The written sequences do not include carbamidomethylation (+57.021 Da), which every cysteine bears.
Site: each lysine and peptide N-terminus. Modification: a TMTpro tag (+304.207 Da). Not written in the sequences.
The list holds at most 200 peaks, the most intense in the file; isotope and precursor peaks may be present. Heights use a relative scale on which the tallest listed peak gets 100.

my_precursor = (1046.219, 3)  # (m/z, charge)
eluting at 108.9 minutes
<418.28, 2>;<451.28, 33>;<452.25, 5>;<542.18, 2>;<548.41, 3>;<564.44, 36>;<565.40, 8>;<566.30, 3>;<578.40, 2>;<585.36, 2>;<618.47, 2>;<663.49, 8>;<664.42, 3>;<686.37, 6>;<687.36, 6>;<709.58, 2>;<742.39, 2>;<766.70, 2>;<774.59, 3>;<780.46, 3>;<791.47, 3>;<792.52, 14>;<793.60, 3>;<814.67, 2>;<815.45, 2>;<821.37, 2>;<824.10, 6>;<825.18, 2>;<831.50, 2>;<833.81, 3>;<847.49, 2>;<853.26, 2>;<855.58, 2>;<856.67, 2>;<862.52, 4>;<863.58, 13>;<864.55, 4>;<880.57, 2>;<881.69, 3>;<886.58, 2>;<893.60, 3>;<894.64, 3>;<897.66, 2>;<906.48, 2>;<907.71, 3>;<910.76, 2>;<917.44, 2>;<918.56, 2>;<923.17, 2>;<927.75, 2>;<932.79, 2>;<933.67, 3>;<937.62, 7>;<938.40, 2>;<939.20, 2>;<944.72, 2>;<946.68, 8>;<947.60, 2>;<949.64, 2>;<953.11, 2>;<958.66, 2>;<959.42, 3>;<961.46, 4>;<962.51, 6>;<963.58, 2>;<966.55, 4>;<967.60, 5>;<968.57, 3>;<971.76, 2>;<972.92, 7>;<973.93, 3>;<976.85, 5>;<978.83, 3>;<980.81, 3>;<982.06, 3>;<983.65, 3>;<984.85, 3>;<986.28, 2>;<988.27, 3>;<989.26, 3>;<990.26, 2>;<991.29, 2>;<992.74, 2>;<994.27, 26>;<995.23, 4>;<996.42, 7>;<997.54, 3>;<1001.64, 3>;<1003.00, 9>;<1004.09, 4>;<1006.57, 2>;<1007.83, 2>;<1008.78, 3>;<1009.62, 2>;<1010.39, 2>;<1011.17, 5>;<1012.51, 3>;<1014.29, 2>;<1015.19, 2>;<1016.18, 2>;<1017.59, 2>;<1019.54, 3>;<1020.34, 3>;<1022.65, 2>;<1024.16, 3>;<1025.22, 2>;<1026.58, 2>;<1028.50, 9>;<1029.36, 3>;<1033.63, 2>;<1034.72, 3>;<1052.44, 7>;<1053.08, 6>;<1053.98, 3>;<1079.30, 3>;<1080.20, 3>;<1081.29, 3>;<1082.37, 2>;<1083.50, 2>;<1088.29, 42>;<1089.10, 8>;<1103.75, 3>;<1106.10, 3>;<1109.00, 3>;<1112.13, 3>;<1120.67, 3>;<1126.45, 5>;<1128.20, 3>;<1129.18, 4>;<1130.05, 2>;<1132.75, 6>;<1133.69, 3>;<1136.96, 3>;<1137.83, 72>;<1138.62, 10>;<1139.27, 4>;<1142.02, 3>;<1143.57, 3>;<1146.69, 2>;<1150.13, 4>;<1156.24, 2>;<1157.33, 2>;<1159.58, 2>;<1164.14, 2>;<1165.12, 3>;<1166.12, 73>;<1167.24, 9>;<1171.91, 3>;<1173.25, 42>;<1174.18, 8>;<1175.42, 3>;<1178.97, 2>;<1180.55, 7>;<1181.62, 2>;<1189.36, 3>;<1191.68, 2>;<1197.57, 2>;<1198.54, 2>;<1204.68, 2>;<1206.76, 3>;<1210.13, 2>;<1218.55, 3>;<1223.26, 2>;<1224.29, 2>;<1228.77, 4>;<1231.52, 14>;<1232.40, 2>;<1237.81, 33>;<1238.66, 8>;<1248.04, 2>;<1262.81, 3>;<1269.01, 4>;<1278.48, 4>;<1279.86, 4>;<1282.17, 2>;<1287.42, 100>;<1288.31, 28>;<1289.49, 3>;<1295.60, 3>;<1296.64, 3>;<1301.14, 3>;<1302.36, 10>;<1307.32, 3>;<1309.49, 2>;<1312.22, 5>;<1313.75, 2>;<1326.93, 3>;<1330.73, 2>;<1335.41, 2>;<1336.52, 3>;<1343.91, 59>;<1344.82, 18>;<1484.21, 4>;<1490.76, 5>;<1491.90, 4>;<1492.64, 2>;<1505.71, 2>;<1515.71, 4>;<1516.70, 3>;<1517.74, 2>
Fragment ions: 451.28 -> y1 +K | 564.44 -> y2 +I | 663.49 -> y3 +V | 792.52 -> y4 +E | 863.58 -> y5 +A | 1033.63 -> y7 +AV | 1132.75 -> y8 +V | 1028.50 -> y16^2 | 418.28 -> b1 +L | 780.46 -> b5 | 966.55 -> b7 +GE | 1515.71 -> b12 | 1003.00 -> b16^2 | 1088.29 -> b18^2 +VA | 1137.83 -> b19^2 +V | 1173.25 -> b20^2 +A | 1237.81 -> b21^2 +E | 1287.42 -> b22^2 +V | 1343.91 -> b23^2 +I | 994.27 -> b16-H2O^2 | 548.41 -> a3 | 452.25 -> y1 iso1 | 565.40 -> y2 iso1 | 664.42 -> y3 iso1 | 793.60 -> y4 iso1 | 864.55 -> y5 iso1 | 1133.69 -> y8 iso1 | 1516.70 -> b12 iso1
Assignment: LASGFGEDVDGYCDTIVAVAEVIK - probable
Matched intensity: 45% | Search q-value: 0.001 | From protein: Exocyst complex component 3 (EXOC3, O60645) | Stretches of unproven order: A2-F5, G6-E7, V9-Y12, C13-I16

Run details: Organism(s): Homo sapiens. Experimental condition: material: retina (macular punch inferior to fovea); mixed in multiplex: post-mortem interval 12 h and 18 h, 7 donors; fraction: high pH fraction 27% acetonitrile. The proteins were cleaved with trypsin. The mass spectrometer used was Orbitrap Eclipse, with CID as the fragmentation method. Fragments were measured at unit resolution, so match them within 0.5 m/z.